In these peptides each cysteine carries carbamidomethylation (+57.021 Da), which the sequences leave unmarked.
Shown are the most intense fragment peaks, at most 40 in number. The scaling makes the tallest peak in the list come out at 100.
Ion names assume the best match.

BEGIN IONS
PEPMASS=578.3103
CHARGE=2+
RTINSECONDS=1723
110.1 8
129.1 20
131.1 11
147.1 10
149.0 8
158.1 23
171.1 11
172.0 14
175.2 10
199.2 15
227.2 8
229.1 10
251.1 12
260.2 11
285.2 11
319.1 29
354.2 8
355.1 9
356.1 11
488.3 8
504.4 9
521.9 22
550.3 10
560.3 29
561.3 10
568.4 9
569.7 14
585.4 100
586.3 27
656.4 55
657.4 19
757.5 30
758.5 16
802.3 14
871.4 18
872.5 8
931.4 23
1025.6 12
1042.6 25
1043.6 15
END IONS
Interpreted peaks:
585.4,y5
656.4,y6
757.5,y7
586.3,y5 13C
1042.6,y10
521.9,y10++
657.4,y6 13C
871.4,y8
758.5,y7 13C
1043.6,y10 13C
1025.6,y10-NH3
285.2,b3
131.1,y1-NH3
171.1,b2
872.5,y8 13C
488.3,y4
Suggested sequence: IGNNTAPARLE (confidence 0.99)
Modified residues: none
Calculated mass: 1154.6044 Da
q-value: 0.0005
Source protein: 73 kDa paraflagellar rod protein (Tb03.26J7.510, Q580L2)
Protein's organism: Trypanosoma brucei

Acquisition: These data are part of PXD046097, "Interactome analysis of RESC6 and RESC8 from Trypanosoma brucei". Sample organism: Trypanosoma brucei. Experimental condition: strain: procyclic form 29-13; material: mitochondrial extract; extract: streptavidin pulldown of biotinylated proteins; genotype: RESC6-TurboID, RESC14 RNAi. Digestion enzyme: trypsin. MS/MS on Orbitrap Fusion Lumos, fragmentation by HCD. Fragment masses are of low resolution, good to about 0.5 m/z.